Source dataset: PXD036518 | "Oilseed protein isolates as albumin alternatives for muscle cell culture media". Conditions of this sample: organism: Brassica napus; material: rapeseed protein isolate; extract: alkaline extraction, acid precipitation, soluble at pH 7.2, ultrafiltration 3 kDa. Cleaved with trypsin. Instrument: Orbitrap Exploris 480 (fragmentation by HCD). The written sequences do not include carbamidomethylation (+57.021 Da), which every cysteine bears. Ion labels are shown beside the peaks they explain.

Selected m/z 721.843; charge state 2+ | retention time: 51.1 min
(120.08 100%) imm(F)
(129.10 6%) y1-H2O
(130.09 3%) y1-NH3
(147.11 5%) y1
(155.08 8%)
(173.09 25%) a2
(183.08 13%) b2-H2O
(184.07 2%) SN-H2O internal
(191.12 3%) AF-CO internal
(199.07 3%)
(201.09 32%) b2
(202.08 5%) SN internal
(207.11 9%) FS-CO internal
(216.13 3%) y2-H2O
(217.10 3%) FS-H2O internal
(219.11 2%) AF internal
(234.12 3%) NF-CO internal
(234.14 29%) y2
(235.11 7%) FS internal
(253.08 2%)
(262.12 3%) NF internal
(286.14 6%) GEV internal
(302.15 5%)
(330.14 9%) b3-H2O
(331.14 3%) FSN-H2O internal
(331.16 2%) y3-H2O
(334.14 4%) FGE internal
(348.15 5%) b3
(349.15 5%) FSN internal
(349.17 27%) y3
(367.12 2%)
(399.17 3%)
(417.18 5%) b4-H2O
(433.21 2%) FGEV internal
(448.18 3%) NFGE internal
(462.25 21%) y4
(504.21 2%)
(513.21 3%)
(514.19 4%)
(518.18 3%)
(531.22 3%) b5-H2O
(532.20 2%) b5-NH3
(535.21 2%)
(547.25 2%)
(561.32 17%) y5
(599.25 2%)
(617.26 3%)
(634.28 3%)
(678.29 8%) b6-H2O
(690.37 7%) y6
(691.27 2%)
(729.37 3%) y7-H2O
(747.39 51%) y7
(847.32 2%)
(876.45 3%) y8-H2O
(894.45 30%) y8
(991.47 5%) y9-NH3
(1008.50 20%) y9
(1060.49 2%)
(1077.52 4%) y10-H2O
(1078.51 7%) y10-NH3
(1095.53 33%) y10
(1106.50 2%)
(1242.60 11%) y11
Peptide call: EAFSNFGEVIDSK
P(correct): 99%
Theoretical neutral mass: 1441.6725 Da; Matched intensity: 91%; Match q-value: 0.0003; Order taken from the database: E1-A2